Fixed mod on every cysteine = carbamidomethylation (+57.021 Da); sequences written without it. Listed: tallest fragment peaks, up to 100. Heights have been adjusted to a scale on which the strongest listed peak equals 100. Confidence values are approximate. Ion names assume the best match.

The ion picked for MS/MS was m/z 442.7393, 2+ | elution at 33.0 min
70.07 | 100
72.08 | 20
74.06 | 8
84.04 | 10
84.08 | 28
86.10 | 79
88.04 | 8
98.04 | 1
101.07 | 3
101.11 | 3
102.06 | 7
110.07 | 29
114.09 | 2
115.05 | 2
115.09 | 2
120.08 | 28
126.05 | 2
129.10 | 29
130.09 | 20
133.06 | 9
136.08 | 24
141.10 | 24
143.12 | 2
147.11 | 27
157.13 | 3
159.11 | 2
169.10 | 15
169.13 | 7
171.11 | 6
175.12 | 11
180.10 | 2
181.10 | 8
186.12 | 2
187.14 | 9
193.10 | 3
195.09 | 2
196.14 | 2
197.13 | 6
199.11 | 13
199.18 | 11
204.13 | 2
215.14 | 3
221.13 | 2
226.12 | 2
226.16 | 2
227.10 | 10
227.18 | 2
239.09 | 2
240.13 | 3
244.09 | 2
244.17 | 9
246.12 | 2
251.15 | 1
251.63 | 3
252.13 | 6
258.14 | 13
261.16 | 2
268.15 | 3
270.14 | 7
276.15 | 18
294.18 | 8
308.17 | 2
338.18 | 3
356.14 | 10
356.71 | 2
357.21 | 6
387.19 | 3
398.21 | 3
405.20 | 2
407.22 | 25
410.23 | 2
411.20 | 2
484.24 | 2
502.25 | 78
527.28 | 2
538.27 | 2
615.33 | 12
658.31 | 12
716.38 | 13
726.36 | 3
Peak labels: immonium P = 70.07; immonium T = 74.06; immonium E-H2O = 84.04; immonium K-NH3 = 84.08; immonium L/I = 86.10; immonium K = 101.11; immonium E = 102.06; y1-H2O = 129.10; y1-NH3 = 130.09; a2 = 141.10; y1 = 147.11; b2 = 169.10; int PT-CO = 171.11; int PT-H2O = 181.10; int TI-CO = 187.14; int TI-H2O = 197.13; int PT = 199.11; int TI = 215.14; int PE = 227.10; y4(2+) = 251.63; b3-H2O = 252.13; y2-H2O = 258.14; b3 = 270.14; y2 = 276.15; y5(2+) = 308.17; int PEE = 356.14; y3-H2O = 387.19; y7-H2O(2+) = 398.21; y3 = 405.20; y7(2+) = 407.22; y4-H2O = 484.24; y4 = 502.25; y5 = 615.33; y6 = 716.38
Rank 1: APTIPEEK (0.99)
Modified residues: none | Precursor mass error: -1.2 ppm | Matched intensity: 71% | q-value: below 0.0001 | Species: Mytilus edulis | Observed mass: 883.464 Da | Order not shown by the fragments: none

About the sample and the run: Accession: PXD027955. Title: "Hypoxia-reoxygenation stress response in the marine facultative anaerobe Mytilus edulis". The analysed material came from Mytilus edulis. Experimental condition: material: digestive gland mitochondria; extract: phosphoprotein enrichment; treatment: normoxic control. Peptides were generated by digestion with trypsin. The instrument was Q Exactive.